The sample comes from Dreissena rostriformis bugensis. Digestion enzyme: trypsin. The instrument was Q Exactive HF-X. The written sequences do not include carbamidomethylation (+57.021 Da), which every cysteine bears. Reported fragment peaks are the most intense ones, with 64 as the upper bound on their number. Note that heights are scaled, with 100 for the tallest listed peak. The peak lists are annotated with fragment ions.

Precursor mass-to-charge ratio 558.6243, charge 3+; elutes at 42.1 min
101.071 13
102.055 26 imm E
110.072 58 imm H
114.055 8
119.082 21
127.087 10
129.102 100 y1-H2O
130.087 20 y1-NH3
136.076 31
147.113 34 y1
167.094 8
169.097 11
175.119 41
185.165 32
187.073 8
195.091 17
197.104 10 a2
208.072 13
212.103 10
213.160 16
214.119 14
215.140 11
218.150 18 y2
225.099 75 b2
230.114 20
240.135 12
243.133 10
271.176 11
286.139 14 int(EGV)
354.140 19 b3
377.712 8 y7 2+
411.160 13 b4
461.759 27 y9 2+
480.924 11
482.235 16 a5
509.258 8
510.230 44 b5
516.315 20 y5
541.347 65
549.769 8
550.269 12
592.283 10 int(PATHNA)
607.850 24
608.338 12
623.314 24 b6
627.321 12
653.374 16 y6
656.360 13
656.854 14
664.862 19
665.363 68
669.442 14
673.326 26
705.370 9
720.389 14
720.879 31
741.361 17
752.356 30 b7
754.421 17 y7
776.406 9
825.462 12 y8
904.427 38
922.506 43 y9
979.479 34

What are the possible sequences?
SHEGVIEPATHNALAK
Confidence: 99%

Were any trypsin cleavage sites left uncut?
Zero missed sites.